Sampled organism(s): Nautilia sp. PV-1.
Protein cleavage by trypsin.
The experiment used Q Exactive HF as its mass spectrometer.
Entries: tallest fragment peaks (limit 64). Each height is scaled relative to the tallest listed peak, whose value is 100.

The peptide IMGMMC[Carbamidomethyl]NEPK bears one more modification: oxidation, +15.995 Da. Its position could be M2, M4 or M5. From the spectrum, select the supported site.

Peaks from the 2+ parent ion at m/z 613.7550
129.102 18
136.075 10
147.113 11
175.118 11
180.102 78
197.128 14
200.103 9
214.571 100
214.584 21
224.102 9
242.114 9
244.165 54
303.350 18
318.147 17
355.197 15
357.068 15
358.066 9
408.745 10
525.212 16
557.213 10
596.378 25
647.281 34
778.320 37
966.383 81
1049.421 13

M2 accounts for b3 at 318.147 and y8 at 966.383, which M4 cannot do. Judged by b3 at 318.147, y6 at 778.320 and y8 at 966.383, the fit is to M2 and not to M5. It sits on M2: IM[Oxidation]GMMC[Carbamidomethyl]NEPK.

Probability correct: 0.99
Peak labels: 147.11: y1; 244.17: y2; 647.28: y5; 778.32: y6; 966.38: y8; 557.21: y9 2+; 318.15: b3; 129.10: y1-H2O; 355.20: y3-H2O; 1049.42: y9-CH4SO; 525.21: y9-CH4SO 2+; 197.13: b2-CH4SO